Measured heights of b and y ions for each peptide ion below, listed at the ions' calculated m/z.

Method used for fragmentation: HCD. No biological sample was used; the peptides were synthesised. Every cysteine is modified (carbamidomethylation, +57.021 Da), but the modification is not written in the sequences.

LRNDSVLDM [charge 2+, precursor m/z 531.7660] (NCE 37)
150.06   65 <y1>
265.09   58 <y2>
270.19   6 <b2>
293.65   3 <b5++>
384.24   2 <b3>
499.26   37 <b4>
586.29   74 <b5>
685.36   100 <b6>
798.45   44 <b7>
913.47   51 <b8>

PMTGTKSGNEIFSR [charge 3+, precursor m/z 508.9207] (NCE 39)
175.12   100 <y1>
229.10   17 <b2>
262.15   17 <y2>
409.22   59 <y3>
519.27   24 <y9++>
522.30   32 <y4>
598.31   13 <y11++>
648.83   22 <y12++>
651.35   16 <y5>
714.35   17 <y13++>
822.41   47 <y7>
909.44   99 <y8>
1037.54   14 <y9>
1195.61   11 <y11>

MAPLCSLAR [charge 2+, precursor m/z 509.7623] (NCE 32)
175.12   7 <y1>
203.08   11 <b2>
246.16   2 <y2>
300.14   2 <b3>
303.66   2 <y5++>
359.24   2 <y3>
360.20   3 <y6++>
408.72   100 <y7++>
444.24   7 <y8++>
446.27   12 <y4>
606.30   59 <y5>
719.39   38 <y6>
816.44   47 <y7>
887.48   5 <y8>

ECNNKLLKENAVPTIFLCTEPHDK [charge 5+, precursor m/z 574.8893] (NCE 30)
147.11   8 <y1>
248.63   11 <y4++>
262.14   16 <y2>
290.08   12 <b2>
334.18   2 <b8+++>
363.67   3 <y6++>
382.85   2 <y9+++>
399.20   14 <y3>
404.12   2 <b3>
436.72   4 <b7++>
438.89   3 <b11+++>
443.69   18 <y7++>
486.57   42 <y12+++>
496.25   100 <y4>
500.23   14 <y8++>
518.17   3 <b4>
565.29   2 <b9++>
573.77   26 <y9++>
575.64   39 <b15+++>
622.31   10 <b10++>
625.29   16 <y5>
630.31   17 <y10++>
646.26   4 <b5>
657.83   52 <b11++>
680.83   8 <y11++>
707.36   19 <b12++>
726.34   40 <y6>
729.36   84 <y12++>
755.89   3 <b13++>
759.35   9 <b6>
806.41   12 <b14++>
862.95   4 <b15++>
872.43   24 <b7>
886.37   56 <y7>
999.46   32 <y8>
1146.52   35 <y9>
1259.61   9 <y10>
1360.66   5 <y11>